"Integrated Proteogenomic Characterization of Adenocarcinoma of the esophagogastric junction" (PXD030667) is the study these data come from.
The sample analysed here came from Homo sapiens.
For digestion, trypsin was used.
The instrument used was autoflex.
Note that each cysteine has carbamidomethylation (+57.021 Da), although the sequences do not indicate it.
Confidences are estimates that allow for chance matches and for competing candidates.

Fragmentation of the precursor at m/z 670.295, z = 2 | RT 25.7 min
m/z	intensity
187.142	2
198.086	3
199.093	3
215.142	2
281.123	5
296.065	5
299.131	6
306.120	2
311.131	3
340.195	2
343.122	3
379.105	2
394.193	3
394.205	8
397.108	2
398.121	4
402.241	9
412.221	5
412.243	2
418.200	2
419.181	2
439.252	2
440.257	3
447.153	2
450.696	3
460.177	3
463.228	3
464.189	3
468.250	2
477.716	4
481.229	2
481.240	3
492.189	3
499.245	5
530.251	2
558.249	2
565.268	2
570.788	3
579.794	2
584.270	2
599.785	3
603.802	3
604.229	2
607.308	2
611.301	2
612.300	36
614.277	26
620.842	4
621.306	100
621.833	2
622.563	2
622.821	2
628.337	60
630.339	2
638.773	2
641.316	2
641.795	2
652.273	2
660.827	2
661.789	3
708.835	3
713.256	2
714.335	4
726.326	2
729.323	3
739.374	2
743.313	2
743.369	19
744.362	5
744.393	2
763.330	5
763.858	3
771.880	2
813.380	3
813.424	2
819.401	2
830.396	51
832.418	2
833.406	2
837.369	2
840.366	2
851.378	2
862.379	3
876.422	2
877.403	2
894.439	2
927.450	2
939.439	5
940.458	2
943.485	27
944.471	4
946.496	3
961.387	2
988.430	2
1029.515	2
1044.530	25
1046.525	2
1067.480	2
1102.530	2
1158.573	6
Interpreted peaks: y3 at 402.24 | y5 at 628.34 | y6 at 743.37 | y7 at 830.40 | y8 at 943.49 | y9 at 1044.53 | y11 at 1158.57 | y11^2+ at 579.79 | b3 at 296.07 | b4 at 397.11 | y7-NH3 at 813.38 | y11-H2O^2+ at 570.79 | b3-H3PO4 at 198.09 | b4-H3PO4 at 299.13 | b4-H2O at 379.11 | b5-H3PO4 at 412.22 | b5-H2O at 492.19 | b6-H3PO4 at 499.25 | b7-H3PO4 at 614.28 | b9-H3PO4 at 840.37 | b10-H3PO4 at 939.44 | b11-H3PO4 at 1067.48 | precursor-H3PO4^2+ at 621.31 | precursor-NH3^2+ at 661.79
First choice: T[Phospho]GGTLSDPEVQR
How sure: 0.99
Chemical formula: C51H87N16O24P | Explained intensity: 62% | Backbone bonds with an ion: 7 of 11 | Organism: Homo sapiens | Measured neutral mass: 1338.575 Da | Order not fixed by the main ion series: P8-E9, V10-R12